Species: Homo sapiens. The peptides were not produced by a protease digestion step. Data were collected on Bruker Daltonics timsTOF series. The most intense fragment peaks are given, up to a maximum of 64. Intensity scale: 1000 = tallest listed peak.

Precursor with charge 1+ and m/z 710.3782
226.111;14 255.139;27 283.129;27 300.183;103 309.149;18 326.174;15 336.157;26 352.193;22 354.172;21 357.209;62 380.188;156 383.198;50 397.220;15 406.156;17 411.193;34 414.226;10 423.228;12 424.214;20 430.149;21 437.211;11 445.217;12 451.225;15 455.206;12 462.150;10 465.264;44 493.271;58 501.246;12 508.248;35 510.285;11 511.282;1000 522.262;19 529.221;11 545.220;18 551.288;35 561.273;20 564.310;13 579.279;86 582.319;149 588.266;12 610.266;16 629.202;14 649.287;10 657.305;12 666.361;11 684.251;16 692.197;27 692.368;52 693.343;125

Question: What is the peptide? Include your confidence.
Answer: AGAPGGPAL
Chance of being right: 99%

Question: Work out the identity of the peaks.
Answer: 226.111 -> int GAP; 300.183 -> y(3); 309.149 -> int PGGP; 326.174 -> a(5); 336.157 -> b(5)-H2O; 354.172 -> b(5); 357.209 -> y(4); 380.188 -> int PGGPA; 383.198 -> a(6); 411.193 -> b(6); 414.226 -> y(5); 508.248 -> b(7); 511.282 -> y(6); 551.288 -> a(8); 561.273 -> b(8)-H2O; 579.279 -> b(8); 582.319 -> y(7); 692.368 -> prec-H2O; 693.343 -> prec-NH3

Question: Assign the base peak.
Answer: You are looking at y(6) at m/z 511.282, which corresponds to the last 6 residues (PGGPAL), charge 1+.

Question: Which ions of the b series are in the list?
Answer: b5, b6, b7 and b8.

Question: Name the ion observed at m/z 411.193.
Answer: The ion b(6) accounts for m/z 411.193: the first 6 residues (AGAPGG), charge 1+.

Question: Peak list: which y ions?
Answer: y3, y4, y5, y6 and y7.